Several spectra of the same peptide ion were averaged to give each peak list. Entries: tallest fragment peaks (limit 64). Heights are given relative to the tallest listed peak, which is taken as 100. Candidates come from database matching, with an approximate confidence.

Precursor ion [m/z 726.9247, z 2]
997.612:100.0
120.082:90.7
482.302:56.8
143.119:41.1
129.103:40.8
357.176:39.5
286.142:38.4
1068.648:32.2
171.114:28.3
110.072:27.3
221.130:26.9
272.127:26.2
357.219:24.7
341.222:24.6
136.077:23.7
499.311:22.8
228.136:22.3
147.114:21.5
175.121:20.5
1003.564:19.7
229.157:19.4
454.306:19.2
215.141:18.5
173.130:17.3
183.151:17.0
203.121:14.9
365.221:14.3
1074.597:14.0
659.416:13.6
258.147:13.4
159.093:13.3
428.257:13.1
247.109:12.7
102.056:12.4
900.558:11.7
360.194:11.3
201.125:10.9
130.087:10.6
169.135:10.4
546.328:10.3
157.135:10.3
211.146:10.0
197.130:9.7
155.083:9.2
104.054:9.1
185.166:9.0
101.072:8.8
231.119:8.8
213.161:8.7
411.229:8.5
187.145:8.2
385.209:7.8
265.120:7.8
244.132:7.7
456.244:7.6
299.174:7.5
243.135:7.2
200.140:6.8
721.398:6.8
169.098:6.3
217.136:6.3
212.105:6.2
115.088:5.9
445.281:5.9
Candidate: VN[Deamidated]GIAPGAILTNALK
Posterior probability: 99%
Chemical formula: C65H113N17O20 | Intensity explained: 37% | Residues the ladder does not order: V1-G3, G7-I9, N12-L14
Fragment ions: 129.103 y1-H2O, 130.087 y1-NH3, 147.114 y1, 244.132 a3, 272.127 b3, 286.142 internal N[Deamidated]GI, 299.174 internal NAL, 357.176 internal N[Deamidated]GIA, 357.219 a4, 385.209 b4, 428.257 y4-NH3, 445.281 y4, 456.244 b5, 499.311 y10²⁺, 546.328 y5, 659.416 y6, 900.558 y9, 997.612 y10, 1068.648 y11

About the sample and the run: The material is from Escherichia coli. Ions fragmented via HCD.